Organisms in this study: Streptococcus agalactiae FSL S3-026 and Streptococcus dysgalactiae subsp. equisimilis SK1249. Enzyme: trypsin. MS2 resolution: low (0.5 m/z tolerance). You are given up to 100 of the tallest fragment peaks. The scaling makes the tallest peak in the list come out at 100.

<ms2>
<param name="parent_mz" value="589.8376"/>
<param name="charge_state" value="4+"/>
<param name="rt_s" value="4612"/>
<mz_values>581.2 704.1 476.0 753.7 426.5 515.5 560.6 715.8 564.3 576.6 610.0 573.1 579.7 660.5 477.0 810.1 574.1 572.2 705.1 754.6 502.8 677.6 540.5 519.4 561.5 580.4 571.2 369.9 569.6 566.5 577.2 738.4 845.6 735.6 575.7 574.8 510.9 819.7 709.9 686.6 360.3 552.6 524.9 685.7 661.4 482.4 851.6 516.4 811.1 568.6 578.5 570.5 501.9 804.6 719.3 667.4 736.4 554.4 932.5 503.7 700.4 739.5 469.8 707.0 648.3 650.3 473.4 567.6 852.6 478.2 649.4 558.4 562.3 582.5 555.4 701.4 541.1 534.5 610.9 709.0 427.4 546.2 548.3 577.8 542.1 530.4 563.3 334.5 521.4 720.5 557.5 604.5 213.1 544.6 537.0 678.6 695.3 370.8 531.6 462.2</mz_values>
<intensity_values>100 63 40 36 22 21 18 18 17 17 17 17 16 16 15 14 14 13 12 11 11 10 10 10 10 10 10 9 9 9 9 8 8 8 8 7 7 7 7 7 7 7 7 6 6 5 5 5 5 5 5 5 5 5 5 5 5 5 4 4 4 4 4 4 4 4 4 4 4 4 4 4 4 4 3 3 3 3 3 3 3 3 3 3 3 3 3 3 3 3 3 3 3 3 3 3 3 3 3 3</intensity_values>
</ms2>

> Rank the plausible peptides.
VLNGLGIAIVSTSEGLLTDKEAR (very likely, 90%)

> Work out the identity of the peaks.
213.1 (b2); 476.0 (b10^2+); 502.8 (y14^3+); 519.4 (b11^2+); 540.5 (y15^3+); 554.4 (b6); 564.3 (y16^3+); 566.5 (y10^2+); 610.0 (y11^2+); 660.5 (y12^2+); 667.4 (b7); 677.6 (y20^3+ or b14^2+); 704.1 (y13^2+); 715.8 (y21^3+); 719.3 (y6); 738.4 (b8); 739.5 (b8 13C); 753.7 (y14^2+); 810.1 (y15^2+); 845.6 (y16^2+); 851.6 (b9)

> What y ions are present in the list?
y6, y10, y11, y12, y13, y14, y15, y16 and y21.

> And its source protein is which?
Small ribosomal subunit protein uS8 (rpsH, Q8E7S7, Streptococcus agalactiae), residues 97 to 119.

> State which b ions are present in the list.
b2, b6, b7, b8, b9, b10 and b11.

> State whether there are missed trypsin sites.
1 altogether: after K20.